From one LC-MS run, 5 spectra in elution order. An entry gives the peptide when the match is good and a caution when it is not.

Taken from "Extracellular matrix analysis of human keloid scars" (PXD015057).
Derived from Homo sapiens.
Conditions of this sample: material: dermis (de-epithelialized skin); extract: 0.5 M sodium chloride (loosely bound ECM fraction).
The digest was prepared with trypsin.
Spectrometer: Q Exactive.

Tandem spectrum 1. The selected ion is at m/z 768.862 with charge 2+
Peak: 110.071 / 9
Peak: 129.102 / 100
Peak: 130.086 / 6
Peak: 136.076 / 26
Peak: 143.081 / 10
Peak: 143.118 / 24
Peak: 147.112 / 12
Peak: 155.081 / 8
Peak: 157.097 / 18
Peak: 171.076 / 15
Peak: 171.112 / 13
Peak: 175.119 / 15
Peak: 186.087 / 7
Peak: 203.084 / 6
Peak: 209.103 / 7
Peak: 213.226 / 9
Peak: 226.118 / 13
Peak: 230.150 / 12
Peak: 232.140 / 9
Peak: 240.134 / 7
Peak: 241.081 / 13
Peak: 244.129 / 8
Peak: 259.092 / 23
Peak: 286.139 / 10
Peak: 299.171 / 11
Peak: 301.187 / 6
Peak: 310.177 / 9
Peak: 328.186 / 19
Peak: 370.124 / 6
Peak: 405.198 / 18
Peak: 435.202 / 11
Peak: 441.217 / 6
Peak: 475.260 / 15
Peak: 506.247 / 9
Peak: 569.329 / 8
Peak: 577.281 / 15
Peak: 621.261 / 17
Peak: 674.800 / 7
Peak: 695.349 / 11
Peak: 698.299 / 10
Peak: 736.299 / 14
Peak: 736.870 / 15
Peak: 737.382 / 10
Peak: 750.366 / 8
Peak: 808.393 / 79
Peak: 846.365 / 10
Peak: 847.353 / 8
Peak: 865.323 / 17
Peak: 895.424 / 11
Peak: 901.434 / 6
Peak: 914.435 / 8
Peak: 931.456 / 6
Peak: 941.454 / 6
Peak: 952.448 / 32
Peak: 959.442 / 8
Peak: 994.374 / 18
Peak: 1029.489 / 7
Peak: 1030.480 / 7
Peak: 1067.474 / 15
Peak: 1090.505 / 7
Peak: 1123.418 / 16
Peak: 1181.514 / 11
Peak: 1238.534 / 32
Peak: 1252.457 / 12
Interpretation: not identified
Precursor neutral mass: 1535.709 Da
Seems to contain ions of: GVEEEEEDGEMRE (2+), giving 157.097 b2; 286.139 b3; 435.202 y3; 994.374 y8; 1123.418 y9; 1252.457 y10

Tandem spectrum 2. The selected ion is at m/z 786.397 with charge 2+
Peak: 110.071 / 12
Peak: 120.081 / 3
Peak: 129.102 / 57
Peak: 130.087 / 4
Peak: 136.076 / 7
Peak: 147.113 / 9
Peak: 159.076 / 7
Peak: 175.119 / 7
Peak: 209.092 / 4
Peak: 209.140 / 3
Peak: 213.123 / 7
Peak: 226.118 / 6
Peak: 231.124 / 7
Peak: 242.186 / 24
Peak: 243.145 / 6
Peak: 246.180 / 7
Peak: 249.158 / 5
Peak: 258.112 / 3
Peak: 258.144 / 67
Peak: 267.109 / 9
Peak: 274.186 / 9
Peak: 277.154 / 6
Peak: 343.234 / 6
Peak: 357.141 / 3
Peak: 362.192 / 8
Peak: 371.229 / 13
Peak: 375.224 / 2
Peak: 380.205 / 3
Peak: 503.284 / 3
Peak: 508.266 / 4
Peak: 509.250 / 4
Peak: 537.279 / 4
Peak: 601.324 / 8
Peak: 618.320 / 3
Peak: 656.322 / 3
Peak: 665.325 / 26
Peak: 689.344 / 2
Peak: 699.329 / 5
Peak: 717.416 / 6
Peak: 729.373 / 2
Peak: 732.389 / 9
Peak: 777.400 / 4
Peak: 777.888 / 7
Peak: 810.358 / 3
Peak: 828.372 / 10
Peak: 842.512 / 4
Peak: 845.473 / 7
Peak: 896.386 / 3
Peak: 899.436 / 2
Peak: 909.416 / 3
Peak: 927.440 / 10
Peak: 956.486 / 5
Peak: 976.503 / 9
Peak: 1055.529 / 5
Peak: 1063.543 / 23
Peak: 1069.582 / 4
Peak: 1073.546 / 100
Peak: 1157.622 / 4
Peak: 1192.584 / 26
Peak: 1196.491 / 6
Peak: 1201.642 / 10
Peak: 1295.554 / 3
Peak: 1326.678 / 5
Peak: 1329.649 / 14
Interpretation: NKHESMISELEVR
Match confidence: 99%
Mods: none
Formula: C65H110N20O23S
Monoisotopic mass: 1570.7773 Da
Source protein: Myosin-11 (MYH11, P35749)
Location: 1030-1042
Precursor neutral mass: 1570.779 Da
Matched peaks: 110.071 Imm-H; 175.119 y1; 226.118 b2-17; 243.145 b2; 274.186 y2; 362.192 b3-18; 380.205 b3; 509.250 b4; 656.322 y11-18^2+; 665.325 y11^2+; 699.329 b12^2+; 729.373 y12^2+; 732.389 y6; 777.400 prec-18^2+; 777.888 prec-17^2+; 845.473 y7; 899.436 a8; 909.416 b8-18; 927.440 b8; 976.503 y8; 1063.543 y9; 1192.584 y10; 1329.649 y11

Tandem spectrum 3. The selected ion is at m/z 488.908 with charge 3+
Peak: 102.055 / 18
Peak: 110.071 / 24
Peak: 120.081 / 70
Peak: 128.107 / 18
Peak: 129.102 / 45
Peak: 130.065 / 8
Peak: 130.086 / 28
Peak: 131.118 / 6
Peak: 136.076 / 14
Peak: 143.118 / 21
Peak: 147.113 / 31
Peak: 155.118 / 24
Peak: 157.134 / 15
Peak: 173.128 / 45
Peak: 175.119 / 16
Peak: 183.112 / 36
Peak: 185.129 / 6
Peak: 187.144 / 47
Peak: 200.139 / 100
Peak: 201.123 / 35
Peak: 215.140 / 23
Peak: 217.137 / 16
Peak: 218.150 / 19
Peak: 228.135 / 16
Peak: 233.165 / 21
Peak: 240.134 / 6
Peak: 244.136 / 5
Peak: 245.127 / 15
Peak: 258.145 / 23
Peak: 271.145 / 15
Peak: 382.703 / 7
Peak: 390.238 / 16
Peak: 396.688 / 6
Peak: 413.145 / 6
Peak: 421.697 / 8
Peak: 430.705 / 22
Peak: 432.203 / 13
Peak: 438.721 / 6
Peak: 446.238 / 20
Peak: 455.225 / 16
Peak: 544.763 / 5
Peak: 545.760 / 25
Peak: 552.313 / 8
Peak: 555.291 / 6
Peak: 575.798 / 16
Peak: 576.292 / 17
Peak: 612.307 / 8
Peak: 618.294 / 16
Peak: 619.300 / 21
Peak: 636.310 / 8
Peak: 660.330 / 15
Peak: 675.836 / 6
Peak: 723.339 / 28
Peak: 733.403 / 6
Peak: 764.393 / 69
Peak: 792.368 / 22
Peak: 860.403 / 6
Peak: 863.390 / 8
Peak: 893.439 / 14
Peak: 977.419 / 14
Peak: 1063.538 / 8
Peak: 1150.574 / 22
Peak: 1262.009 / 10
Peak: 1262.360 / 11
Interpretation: NLLTMGVDIDM(ox)AR
Match confidence: 70%
Also possible: NLLTM(ox)GVDIDMAR, 20%
Localization is not certain.
Source protein: Transcription termination factor 1, mitochondrial (MTERF1, Q99551)
Location: 78-90
Precursor neutral mass: 1463.702 Da
Matched peaks, assuming the first: 175.119 y1; 200.139 a2; 228.135 b2; 555.291 b5-18; 612.307 b6-18; 619.300 y11^2+; 675.836 y12^2+

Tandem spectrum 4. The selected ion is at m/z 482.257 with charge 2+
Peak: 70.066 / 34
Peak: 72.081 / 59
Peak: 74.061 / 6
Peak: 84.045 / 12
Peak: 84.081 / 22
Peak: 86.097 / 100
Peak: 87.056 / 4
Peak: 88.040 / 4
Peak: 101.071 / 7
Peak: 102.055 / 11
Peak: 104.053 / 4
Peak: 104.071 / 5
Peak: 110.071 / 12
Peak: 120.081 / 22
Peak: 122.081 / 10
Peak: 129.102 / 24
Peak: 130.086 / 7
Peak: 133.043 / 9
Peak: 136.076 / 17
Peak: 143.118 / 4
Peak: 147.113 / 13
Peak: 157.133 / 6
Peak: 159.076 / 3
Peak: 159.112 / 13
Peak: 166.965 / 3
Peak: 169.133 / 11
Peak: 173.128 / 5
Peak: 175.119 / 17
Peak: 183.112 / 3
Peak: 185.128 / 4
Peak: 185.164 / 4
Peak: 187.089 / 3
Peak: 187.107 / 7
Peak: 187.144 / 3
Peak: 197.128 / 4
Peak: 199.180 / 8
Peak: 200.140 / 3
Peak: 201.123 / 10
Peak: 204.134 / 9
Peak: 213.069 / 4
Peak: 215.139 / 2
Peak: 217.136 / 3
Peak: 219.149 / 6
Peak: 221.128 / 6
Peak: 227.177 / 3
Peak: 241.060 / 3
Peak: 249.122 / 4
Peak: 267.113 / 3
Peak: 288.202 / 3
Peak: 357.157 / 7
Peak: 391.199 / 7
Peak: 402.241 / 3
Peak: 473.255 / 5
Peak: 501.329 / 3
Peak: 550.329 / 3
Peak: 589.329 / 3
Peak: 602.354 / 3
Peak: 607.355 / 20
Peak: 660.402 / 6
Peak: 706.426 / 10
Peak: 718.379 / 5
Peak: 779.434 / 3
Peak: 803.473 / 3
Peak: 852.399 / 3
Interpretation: C(cam)PVGYVLR
Match confidence: 99%
Mods: carbamidomethylation on C1
Formula: C43H70N12O11S
Monoisotopic mass: 962.5008 Da
Source protein: Fibrillin-1 (FBN1, P35555)
Location: 2232-2239
Precursor neutral mass: 962.499 Da
Matched peaks: 70.066 Imm-P; 72.081 Imm-V; 86.097 Imm-L/I; 133.043 a1; 136.076 Imm-Y; 169.133 internal PV-28; 175.119 y1; 197.128 internal PV; 288.202 y2; 357.157 b3; 402.241 y7^2+; 473.255 prec-18^2+; 550.329 y4; 607.355 y5; 706.426 y6; 803.473 y7

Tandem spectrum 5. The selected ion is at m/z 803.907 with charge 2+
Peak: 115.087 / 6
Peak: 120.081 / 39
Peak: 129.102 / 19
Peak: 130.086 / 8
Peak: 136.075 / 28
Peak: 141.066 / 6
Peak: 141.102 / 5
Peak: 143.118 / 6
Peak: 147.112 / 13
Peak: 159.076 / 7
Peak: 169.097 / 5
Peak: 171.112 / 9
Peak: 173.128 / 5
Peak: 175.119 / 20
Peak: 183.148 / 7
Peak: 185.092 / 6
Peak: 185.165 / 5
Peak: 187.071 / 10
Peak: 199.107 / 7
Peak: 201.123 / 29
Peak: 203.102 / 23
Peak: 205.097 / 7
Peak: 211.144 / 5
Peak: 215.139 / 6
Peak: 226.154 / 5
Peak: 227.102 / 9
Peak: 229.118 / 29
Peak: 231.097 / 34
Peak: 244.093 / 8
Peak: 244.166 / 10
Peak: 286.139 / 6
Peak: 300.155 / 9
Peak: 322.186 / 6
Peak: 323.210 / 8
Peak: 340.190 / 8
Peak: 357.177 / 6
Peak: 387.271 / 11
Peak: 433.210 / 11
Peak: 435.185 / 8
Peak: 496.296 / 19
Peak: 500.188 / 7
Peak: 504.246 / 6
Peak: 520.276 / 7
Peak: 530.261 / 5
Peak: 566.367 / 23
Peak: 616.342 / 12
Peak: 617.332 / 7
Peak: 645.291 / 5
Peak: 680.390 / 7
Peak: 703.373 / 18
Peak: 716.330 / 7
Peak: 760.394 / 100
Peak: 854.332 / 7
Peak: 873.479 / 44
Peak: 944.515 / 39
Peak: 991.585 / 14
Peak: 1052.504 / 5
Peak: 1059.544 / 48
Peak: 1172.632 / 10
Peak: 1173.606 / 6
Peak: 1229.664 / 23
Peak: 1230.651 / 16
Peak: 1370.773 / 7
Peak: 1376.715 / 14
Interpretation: TEFGLDALGSGGDVIR
Match confidence: 99%
Mods: none
Formula: C69H111N19O25
Monoisotopic mass: 1605.7999 Da
Source protein: Collagen alpha-1(VII) chain (COL7A1, Q02388)
Location: 90-105
Precursor neutral mass: 1605.799 Da
Matched peaks: 120.081 Imm-F; 143.118 internal GL-28; 159.076 internal DA-28; 171.112 internal GL; 175.119 y1; 187.071 internal DA; 201.123 internal LD-28; 203.102 a2; 205.097 internal FG; 229.118 internal LD; 231.097 b2; 286.139 internal GLD; 300.155 internal LDA; 357.177 internal GLDA; 387.271 y3; 433.210 internal FGLD; 435.185 b4; 530.261 b5-18; 616.342 y6; 645.291 b6-18; 703.373 y7; 716.330 b7-18; 760.394 y8; 873.479 y9; 944.515 y10; 1059.544 y11; 1172.632 y12; 1376.715 y14